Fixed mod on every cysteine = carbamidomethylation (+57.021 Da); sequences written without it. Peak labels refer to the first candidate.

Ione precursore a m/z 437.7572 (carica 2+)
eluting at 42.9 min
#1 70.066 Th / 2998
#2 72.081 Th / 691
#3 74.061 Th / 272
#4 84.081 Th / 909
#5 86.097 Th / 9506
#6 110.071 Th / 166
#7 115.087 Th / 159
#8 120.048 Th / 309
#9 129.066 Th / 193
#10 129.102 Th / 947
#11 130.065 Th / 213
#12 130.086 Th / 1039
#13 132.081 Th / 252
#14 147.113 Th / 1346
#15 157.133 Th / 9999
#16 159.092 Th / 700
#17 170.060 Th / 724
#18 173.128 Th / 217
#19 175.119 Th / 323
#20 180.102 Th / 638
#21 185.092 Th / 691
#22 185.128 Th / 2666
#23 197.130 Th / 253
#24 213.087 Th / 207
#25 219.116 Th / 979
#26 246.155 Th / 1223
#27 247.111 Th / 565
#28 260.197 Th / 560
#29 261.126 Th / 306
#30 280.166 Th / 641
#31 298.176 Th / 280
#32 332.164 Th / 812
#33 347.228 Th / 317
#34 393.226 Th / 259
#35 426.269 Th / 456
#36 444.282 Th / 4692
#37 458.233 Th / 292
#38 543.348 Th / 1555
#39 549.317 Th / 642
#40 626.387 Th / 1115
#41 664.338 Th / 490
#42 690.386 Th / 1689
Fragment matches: y1 147.11, y2 260.20, y3 347.23, y4 444.28, y5 543.35, y6 690.39, b2 185.13, b3 332.16, y1-H2O 129.10, y1-NH3 130.09, y4-H2O 426.27, y6-CH4SO 626.39, a2 157.13, int(PS) 185.09, int(VP) 197.13, int(M(ox)V-CO) 219.12, int(M(ox)V) 247.11, int(LM(ox)) 261.13, int(PSI-H2O) 280.17, int(PSI) 298.18, Imm-P 70.07, Imm-V 72.08, Imm-K-NH3 84.08, Imm-L/I 86.10
Proposed peptide: ALM(ox)VPSIK
Confidence in the match: very high
Mods: oxidation on M3
Precursor error: +0.5 ppm
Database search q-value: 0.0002
Neutral mass: 873.500 Da

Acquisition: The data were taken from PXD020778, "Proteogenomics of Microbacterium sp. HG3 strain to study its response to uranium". The analysed material came from Microbacterium sp. Sample details: strain: HG3. Digestion of the proteins employed trypsin. Data were collected on Q Exactive HF.